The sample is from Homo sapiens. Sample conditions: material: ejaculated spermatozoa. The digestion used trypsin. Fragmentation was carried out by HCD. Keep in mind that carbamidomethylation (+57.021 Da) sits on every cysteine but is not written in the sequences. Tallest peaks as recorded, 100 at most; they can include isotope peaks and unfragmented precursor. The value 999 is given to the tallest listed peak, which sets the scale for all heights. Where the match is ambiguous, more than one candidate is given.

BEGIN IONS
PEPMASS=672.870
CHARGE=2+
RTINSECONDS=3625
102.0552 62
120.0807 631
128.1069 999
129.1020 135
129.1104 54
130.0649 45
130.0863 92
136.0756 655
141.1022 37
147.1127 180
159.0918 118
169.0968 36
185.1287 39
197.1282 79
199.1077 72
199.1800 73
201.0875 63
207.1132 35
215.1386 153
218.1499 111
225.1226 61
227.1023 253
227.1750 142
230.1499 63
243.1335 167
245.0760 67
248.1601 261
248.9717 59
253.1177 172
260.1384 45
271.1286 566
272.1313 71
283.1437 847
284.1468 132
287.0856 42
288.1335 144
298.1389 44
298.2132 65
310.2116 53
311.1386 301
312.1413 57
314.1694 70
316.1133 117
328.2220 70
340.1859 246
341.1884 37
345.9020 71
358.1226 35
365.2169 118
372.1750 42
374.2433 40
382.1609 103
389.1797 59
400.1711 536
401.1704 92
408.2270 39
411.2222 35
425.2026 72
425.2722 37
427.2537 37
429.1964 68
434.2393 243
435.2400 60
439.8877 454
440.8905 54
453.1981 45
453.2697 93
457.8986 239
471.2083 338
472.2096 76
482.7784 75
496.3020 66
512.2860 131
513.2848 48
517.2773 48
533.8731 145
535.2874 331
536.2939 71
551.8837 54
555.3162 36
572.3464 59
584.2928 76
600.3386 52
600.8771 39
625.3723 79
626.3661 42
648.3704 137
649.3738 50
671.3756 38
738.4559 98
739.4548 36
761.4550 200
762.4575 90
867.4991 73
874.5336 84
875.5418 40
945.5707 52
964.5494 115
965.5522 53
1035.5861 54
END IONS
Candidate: [+42.0106]-IDEAILITWTK 0.90
Modified residues: acetylation on the N-terminus; Calculated mass: 1343.7337 Da; Explained intensity: 47%; Protein match: Hexokinase-1 (HK1, P19367); Residues the ladder does not order: I1-D2
Assigned peaks: 102.0552 imm E | 128.1069 a1 | 129.1020 y1-18 | 129.1104 a1 iso1 | 130.0863 y1-17 | 147.1127 y1 | 159.0918 imm W | 230.1499 y2-18 | 243.1335 a2 | 248.1601 y2 | 253.1177 b2-18 | 271.1286 b2 | 272.1313 b2 iso1 | 298.2132 internal AIL | 310.2116 internal LIT-18 | 314.1694 internal EAI | 316.1133 internal DEA | 328.2220 internal LIT | 372.1750 a3 | 382.1609 b3-18 | 389.1797 internal TWT | 400.1711 b3 | 401.1704 b3 iso1 | 427.2537 internal EAIL | 429.1964 internal DEAI | 434.2393 y3 | 435.2400 y3 iso1 | 453.1981 b4-18 | 471.2083 b4 | 472.2096 b4 iso1 | 517.2773 y4-18 | 535.2874 y4 | 536.2939 y4 iso1 | 584.2928 b5 | 648.3704 y5 | 649.3738 y5 iso1 | 761.4550 y6 | 762.4575 y6 iso1 | 874.5336 y7 | 875.5418 y7 iso1 | 945.5707 y8